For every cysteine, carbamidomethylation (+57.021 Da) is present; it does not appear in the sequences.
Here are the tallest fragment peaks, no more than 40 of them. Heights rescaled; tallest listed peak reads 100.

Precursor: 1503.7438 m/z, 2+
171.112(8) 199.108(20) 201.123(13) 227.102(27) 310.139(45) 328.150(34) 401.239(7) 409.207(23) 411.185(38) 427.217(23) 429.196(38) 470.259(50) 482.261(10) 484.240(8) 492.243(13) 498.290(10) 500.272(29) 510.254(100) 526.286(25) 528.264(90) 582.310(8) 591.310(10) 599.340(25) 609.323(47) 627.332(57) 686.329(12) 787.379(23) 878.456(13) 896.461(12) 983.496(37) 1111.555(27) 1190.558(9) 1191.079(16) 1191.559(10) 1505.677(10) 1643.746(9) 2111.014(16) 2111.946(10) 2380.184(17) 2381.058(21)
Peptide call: TPETVVPTAPELQASASTDQPVTSEPTSR(+10) 90%
PTMs: a heavy SILAC label on R29
Error: +0.9 ppm
Matched intensity: 83%
Source protein: Mediator of DNA damage checkpoint protein 1 (MDC1, Q14676)
Residues: 1485-1513
Organism: Homo sapiens
Measured neutral mass: 3005.473 Da
Order not fixed by the main ion series: T1-P2, P7-A9, P10-Q13, A14-D19, P21-V22, S24-E25, P26-R29
Assignments:
- 510.254: b5-H2O
- 528.264: b5
- 627.332: b6
- 470.259: y4
- 609.323: b6-H2O
- 310.139: b3-H2O
- 429.196: b4
- 411.185: b4-H2O
- 983.496: y9
- 328.150: b3
- 500.272: a5
- 227.102: PE internal
- 1111.555: y10
- 599.340: a6
- 526.286: PETVV internal
- 427.217: PETV internal
- 787.379: y7
- 199.108: b2
- 2111.014: y20
- 878.456: b9-H2O
- 201.123: TV internal
- 896.461: b9
- 686.329: y6
- 1643.746: y16
- 1190.558: y23 2+
- 171.112: a2

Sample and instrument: Taxonomy: Homo sapiens. Sample conditions: strain: HEK293T; material: nuclear extract pull-down; extract: mononucleosome pull-down, in-gel digest; bait: H2AK119ub1 mononucleosome and unmodified H2A mononucleosome mixed. The enzyme used for digestion was trypsin. For these measurements the instrument was Q Exactive and fragmentation was done by HCD.